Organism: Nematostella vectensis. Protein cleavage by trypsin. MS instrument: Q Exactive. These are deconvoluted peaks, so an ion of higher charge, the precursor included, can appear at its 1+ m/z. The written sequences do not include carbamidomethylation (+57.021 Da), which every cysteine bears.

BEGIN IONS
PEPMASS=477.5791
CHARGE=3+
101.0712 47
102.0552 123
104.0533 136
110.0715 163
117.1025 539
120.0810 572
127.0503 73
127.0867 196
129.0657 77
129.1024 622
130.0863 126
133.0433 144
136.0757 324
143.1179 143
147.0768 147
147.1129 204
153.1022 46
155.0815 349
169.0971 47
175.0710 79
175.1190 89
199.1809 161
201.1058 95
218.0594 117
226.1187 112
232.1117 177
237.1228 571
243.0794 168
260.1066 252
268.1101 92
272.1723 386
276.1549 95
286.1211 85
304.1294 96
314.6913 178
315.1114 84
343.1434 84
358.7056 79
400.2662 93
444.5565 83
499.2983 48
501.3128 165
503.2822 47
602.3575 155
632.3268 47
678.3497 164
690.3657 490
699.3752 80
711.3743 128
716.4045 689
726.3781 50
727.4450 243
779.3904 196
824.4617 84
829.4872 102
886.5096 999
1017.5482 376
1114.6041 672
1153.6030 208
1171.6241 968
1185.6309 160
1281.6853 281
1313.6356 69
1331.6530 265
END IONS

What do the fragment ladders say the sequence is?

Precursor: m/z 477.5791; charge: 3+; neutral mass: 1429.715 Da.

y ions read from the C-terminal end; the starting point is water plus a proton (19.018):
y1 175.1190: +156.1012 = R
y2 272.1723: +97.0533 = P
y3 400.2662: +128.0939 = K
y4 501.3128: +101.0466 = T
y5 602.3575: +101.0447 = T
y6 716.4045: +114.0470 = N
y7 829.4872: +113.0827 = L/I
y8 886.5096: +57.0224 = G
y9 1017.5482: +131.0386 = M
y10 1114.6041: +97.0559 = P
y11 1171.6241: +57.0200 = G
y12 1331.6530: +160.0289 = C(+57.02)
Last y -> MH+ (whole peptide): 99.07 = V

It matches VCGPMGINTTKPR, which is 1429.717 Da by calculation. Note that the steps do not separate L from I.

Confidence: secure, 99%
Explained peaks: imm. M (104.0533); internal GP-CO (127.0867); imm. C(cam) (133.0433); internal GP (155.0815); y1 (175.1190); internal CG (218.0594); a2 (232.1117); b2 (260.1066); y2 (272.1723); internal GPM (286.1211); internal CGP (315.1114); internal GPMG (343.1434); y6++ (358.7056); y3 (400.2662); y12+++ (444.5565); y4 (501.3128); y5 (602.3575); y6-NH3 (699.3752); y6 (716.4045); y7 (829.4872); y8 (886.5096); y9 (1017.5482); y10 (1114.6041); y11-H2O (1153.6030); y11 (1171.6241); y12-H2O (1313.6356); y12 (1331.6530)